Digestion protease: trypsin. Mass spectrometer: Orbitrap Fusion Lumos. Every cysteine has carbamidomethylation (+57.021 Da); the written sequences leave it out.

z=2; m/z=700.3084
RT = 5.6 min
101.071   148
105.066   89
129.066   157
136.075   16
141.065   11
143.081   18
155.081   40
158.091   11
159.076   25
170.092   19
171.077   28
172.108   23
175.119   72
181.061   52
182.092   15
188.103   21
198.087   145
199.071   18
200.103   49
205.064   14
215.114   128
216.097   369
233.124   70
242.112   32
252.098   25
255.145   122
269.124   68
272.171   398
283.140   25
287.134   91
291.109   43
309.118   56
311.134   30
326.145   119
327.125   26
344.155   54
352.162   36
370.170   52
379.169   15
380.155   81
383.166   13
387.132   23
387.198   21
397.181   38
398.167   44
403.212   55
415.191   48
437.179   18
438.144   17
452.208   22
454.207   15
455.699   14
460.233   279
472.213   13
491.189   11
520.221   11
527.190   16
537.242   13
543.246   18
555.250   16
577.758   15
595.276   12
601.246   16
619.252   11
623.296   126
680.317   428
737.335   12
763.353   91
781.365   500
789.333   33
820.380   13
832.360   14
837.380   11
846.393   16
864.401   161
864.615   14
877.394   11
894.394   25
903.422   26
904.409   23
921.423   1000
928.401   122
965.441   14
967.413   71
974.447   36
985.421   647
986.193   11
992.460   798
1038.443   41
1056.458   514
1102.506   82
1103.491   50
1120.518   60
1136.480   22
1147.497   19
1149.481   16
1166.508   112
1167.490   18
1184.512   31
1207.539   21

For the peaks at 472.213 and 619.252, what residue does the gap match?
A residue mass of 147.035, that of methionine (M) with oxidation, matches the observed gap of 147.039.

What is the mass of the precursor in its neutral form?
It comes to 1398.602 Da, via (m/z − 1.00728) × 2.

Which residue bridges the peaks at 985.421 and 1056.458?
The gap comes to 71.037. The residue that fits is alanine (A), residue mass 71.037.

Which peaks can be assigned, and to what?
101.071 (a2), 129.066 (b2), 136.075 (Y immonium), 141.065 (internal AS-H2O), 158.091 (y1-NH3), 159.076 (internal AS), 172.108 (internal QA-CO), 175.119 (y1), 188.103 (a3), 198.087 (b3-H2O), 200.103 (internal QA), 205.064 (internal GM(ox)), 216.097 (b3), 255.145 (y2-NH3), 269.124 (internal ASQ-H2O), 272.171 (y2), 287.134 (internal ASQ), 326.145 (b4-H2O), 327.125 (b4-NH3), 344.155 (b4), 387.198 (a5), 397.181 (b5-H2O), 398.167 (b5-NH3), 403.212 (y3), 415.191 (b5), 454.207 (b6-H2O), 455.699 (y8-H2O 2+), 460.233 (y4), 472.213 (b6), 520.221 (y10-NH3 2+), 555.250 (b7-CH4SO), 619.252 (b7), 623.296 (y5), 680.317 (y6), 763.353 (y7-H2O), 781.365 (y7), 864.401 (y8-CH4SO), 921.423 (y9-CH4SO), 928.401 (y8), 967.413 (y9-H2O), 985.421 (y9), 992.460 (y10-CH4SO), 1038.443 (y10-H2O), 1056.458 (y10), 1120.518 (y11-CH4SO), 1166.508 (y11-H2O), 1167.490 (y11-NH3), 1184.512 (y11)

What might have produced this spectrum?
GASQAGM(ox)TGYGMPR, probability 99%

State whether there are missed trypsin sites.
None present.